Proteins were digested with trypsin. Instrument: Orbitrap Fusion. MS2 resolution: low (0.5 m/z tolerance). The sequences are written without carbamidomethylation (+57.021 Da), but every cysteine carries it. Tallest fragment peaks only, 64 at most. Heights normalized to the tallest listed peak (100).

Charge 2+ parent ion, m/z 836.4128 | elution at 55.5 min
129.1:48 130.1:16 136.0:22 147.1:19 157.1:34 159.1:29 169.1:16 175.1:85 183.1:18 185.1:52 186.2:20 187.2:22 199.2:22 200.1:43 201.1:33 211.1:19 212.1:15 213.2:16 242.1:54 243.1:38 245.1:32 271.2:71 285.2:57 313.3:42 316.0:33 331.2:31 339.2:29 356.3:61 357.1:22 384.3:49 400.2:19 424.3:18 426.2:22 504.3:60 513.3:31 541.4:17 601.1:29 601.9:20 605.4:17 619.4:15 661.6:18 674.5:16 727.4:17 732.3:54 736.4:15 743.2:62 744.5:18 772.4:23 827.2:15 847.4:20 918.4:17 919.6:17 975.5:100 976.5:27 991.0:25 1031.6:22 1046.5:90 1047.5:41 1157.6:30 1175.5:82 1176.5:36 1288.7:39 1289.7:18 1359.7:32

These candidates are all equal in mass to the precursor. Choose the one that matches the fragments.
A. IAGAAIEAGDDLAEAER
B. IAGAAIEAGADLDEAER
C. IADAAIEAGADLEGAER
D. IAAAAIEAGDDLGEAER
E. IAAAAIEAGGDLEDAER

Choice B, IAGAAIEAGADLDEAER.

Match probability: 99%
Explained peaks:
  157.1 a2 or y1-H2O
  175.1 y1
  185.1 b2
  242.1 b3
  285.2 a4
  313.3 b4
  356.3 a5
  384.3 b5
  504.3 y4
  619.4 y5
  732.3 y6
  736.4 b9-H2O
  744.5 y15 2+
  847.4 y7
  918.4 y8
  975.5 y9
  976.5 y9 iso1
  1046.5 y10
  1047.5 y10 iso1
  1175.5 y11
  1176.5 y11 iso1
  1288.7 y12
  1289.7 y12 iso1
  1359.7 y13